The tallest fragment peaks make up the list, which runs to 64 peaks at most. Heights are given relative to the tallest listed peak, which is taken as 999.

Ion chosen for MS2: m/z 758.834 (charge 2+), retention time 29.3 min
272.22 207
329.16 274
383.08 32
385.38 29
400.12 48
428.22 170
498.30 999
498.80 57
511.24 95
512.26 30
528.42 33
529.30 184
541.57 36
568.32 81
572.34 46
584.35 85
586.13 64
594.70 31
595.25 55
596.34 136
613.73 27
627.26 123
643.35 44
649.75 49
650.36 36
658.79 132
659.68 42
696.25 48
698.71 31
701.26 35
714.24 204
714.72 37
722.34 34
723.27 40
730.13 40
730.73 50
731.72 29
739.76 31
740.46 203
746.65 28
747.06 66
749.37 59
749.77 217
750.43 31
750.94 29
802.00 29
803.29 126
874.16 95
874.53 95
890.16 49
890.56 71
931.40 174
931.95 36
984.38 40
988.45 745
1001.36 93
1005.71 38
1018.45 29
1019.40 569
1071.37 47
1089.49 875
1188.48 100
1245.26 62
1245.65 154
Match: AEQVTGGC(+57.02)SEPEPR
Confidence: 0.99
Runners-up: none
Mods: carbamidomethylation on C8 | Elemental formula: C60H97N19O25S | Matched intensity: 74% | Bonds covered: 10 of 13 | Measured neutral mass: 1515.653 Da | Residues whose order the peaks leave open: A1-E2, P11-E12, P13-R14
Fragment ions: {"272.22": "y2+", "329.16": "b3+", "428.22": "b4+", "498.30": "y4+", "511.24": "b5-H2O+", "529.30": "b5+", "568.32": "b6-H2O+", "627.26": "y5+", "643.35": "b7+", "658.79": "y12++", "696.25": "y6-H2O+", "714.24": "y6+", "749.77": "parent-H2O++", "803.29": "b8+", "874.53": "y7+", "931.40": "y8+", "988.45": "y9+", "1001.36": "b10-H2O+", "1019.40": "b10+", "1071.37": "y10-H2O+", "1089.49": "y10+", "1188.48": "y11+", "1245.65": "b12+"}

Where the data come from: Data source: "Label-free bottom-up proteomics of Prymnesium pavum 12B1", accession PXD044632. Source organism: Prymnesium parvum. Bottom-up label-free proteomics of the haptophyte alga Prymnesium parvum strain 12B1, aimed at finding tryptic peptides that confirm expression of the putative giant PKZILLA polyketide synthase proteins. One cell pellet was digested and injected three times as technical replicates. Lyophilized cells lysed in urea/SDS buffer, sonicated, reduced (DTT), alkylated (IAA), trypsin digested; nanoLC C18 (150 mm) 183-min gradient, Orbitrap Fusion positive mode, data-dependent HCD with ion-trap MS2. The sample was digested using trypsin. The instrument in this experiment was Orbitrap Fusion; ions were fragmented by CID. Fragments were measured at unit resolution, so match them within 0.5 m/z.